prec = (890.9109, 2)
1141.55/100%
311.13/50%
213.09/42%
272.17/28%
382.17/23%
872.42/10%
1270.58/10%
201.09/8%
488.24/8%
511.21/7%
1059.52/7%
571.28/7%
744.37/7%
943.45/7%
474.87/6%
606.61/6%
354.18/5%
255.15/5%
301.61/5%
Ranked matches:
1) (-17.03)-QAQAEEPTAQQQSEPR 99%
Modified residues: cyclisation to pyroglutamate on the N-terminus
Monoisotopic mass: 1779.8024 Da
Error: +2.7 ppm
Intensity explained: 79%
Bond coverage: 9 of 15
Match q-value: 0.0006
Taxon: Chlamydomonas reinhardtii
Measured neutral mass: 1779.807 Da
Order not fixed by the main ion series: Q1-Q3, P7-T8, S13-E14, P15-R16
Annotated peaks:
272.17  y2 +PR
488.24  y4 +SE
744.37  y6 +QQ
872.42  y7 +Q
943.45  y8 +A
1141.55  y10 +PT
571.28  y10^2+
1270.58  y11 +E
311.13  b3 +(-17.03)-QAQ
382.17  b4 +A
511.21  b5 +E
255.15  y2-NH3
201.09  AE internal

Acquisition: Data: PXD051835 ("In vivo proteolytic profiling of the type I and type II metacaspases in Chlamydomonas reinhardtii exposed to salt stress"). Biological source: Chlamydomonas reinhardtii. Enzyme used for proteolysis: trypsin. The peptides were measured on Q Exactive HF.